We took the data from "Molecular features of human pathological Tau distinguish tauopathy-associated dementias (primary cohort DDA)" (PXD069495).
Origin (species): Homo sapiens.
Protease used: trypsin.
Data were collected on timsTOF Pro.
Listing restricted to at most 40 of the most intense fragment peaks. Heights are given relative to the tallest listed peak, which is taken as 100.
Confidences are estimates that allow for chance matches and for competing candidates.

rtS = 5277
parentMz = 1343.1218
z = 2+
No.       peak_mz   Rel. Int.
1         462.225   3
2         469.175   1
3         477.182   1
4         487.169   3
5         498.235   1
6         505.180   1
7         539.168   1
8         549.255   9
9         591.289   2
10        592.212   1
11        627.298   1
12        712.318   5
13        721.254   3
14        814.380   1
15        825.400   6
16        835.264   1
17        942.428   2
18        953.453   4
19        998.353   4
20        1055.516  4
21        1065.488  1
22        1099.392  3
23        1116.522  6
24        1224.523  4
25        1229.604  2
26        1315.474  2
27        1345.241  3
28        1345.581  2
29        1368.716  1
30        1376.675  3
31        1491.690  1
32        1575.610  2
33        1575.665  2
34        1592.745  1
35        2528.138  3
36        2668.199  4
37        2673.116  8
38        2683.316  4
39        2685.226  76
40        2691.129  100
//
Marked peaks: 498.235 (y4+) | 814.380 (y7+ +STQ) | 942.428 (y8+ +Q) | 1055.516 (y9+ +I) | 1368.716 (y12+ +LTV) | 2685.226 (precursor+)
Candidates:
* SAM[Oxidation]GAGFC[Propionamide]YINDLTVIQSTQGMYK [0.60]
* anything else [0.40]
Neutral mass: 2684.229 Da